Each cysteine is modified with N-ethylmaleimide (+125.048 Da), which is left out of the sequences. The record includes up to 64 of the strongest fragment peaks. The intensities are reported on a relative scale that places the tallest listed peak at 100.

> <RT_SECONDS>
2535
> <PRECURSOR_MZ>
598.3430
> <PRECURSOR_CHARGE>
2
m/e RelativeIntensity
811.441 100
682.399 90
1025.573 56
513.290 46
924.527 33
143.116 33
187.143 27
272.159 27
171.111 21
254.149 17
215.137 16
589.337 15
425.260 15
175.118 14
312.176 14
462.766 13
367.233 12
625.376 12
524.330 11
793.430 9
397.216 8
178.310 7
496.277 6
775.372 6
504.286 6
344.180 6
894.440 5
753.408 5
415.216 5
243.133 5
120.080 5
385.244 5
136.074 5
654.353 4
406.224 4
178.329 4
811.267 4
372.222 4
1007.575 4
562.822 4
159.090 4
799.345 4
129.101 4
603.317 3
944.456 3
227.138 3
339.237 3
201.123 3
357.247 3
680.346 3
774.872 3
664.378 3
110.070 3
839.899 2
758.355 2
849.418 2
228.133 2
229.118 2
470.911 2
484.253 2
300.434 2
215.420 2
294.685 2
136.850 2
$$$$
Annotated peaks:
y1 +R	175.12
y2 +H	312.18
y3 +I	425.26
y4 +V	524.33
y5 +T	625.38
y6 +G	682.40
y7 +E	811.44
y7++	406.22
y8 +L	924.53
y8++	462.77
y9 +T	1025.57
y9++	513.29
y10++ +V	562.82
b2 +AV	171.11
b3 +T	272.16
b4 +L	385.24
y7-H2O	793.43
y7-H2O++	397.22
y9-H2O++	504.29
b3-H2O	254.15
b4-H2O	367.23
b5-H2O	496.28
b8-H2O	753.41
a2	143.12
a4	357.25
precursor-H2O++	589.34
internal-TL-CO	187.14
internal-VT	201.12
internal-TL	215.14
internal-LE	243.13
internal-TLE	344.18
imm H	110.07
Peptide call: AVTLEGTVIHR (0.99)
Chemical formula: C52H90N16O16
Error: -0.5 ppm
Matched intensity: 85%
Neutral mass: 1194.671 Da
Stretches of unproven order: none

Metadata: Species in the dataset: Yarrowia lipolytica and Rhodotorula toruloides. Conditions of this sample: strain: IFO0880; material: cells; method: label-free data-dependent acquisition, Orbitrap Fusion Lumos. Digestion enzyme: trypsin. Peptide fragmentation: HCD.